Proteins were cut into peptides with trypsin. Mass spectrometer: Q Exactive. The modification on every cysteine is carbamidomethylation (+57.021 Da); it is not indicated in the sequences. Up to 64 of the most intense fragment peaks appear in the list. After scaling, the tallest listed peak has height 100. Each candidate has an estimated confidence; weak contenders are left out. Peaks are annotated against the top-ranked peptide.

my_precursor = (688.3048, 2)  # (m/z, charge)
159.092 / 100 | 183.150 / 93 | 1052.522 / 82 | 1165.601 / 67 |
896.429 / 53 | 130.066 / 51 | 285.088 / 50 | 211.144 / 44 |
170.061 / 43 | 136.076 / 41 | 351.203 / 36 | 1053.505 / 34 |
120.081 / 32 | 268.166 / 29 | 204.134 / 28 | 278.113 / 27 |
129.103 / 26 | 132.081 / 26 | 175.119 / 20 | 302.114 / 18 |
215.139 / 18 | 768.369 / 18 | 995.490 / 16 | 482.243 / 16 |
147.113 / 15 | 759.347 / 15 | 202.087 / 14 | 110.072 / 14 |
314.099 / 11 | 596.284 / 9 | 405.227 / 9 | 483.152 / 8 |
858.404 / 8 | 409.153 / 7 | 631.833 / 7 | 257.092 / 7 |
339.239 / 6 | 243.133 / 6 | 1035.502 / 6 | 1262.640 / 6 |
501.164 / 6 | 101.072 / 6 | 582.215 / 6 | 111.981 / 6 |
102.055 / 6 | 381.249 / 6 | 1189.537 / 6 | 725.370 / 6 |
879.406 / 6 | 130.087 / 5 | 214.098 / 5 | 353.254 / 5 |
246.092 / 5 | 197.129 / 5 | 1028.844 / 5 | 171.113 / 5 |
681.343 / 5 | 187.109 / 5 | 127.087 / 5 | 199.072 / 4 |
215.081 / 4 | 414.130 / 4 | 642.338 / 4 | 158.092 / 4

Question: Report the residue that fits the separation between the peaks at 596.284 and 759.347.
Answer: The gap equals 163.063 and corresponds to tyrosine (Y), which has a residue mass of 163.063.

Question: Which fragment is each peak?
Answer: 147.113 -> y1 +K; 204.134 -> y2 +G; 351.203 -> y3 +F; 482.243 -> y4 +M; 596.284 -> y5 +N; 759.347 -> y6 +Y; 302.114 -> b2 +WD; 129.103 -> y1-H2O; 130.087 -> y1-NH3; 187.109 -> y2-NH3; 409.153 -> internal YNM; 102.055 -> E immonium; 120.081 -> F immonium; 136.076 -> Y immonium; 159.092 -> W immonium

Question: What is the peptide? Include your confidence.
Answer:
1. WDESVYNMFGK | 0.99
Likely co-fragmented peptide: LPIGVQSFEVMR, 2+, precursor 688.37. Ions: 175.119 -> y1; 211.144 -> b2; 381.249 -> b4; 405.227 -> y3; 768.369 -> y6; 896.429 -> y7; 995.490 -> y8; 1052.522 -> y9; 1165.601 -> y10